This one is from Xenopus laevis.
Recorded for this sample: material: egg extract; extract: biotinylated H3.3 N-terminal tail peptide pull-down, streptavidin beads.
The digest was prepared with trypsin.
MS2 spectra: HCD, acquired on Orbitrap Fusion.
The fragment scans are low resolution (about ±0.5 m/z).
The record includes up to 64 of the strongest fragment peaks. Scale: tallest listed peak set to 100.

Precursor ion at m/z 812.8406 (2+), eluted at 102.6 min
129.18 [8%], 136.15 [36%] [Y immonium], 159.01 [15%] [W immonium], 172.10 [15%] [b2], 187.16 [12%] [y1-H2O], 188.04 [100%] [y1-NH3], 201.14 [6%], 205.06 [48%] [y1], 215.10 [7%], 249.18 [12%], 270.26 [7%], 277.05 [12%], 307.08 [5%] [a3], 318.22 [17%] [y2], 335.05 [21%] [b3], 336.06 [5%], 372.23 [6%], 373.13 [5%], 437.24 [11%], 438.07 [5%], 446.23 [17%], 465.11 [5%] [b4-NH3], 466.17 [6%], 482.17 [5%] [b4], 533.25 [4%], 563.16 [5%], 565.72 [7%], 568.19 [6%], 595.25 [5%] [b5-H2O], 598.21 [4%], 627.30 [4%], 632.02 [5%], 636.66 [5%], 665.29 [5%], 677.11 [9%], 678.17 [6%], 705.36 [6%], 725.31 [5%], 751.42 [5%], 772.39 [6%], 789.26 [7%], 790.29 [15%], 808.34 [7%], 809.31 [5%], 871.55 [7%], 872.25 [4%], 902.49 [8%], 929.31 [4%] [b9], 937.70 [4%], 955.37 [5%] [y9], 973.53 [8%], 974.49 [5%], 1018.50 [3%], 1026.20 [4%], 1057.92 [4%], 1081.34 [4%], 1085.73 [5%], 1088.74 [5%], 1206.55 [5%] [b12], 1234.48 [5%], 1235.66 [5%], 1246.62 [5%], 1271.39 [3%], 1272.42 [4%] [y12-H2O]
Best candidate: GNYFMGGSDGGYTIW, probability 99%
PTMs: none
Monoisotopic mass: 1623.6664 Da
Mass error: +0.2 ppm
Share of listed intensity explained: 50%
Cleavages seen: 8 of 14
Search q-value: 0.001
Measured neutral mass: 1623.667 Da
Stretches of unproven order: G1-N2, M5-G6, G7-D9, G10-Y12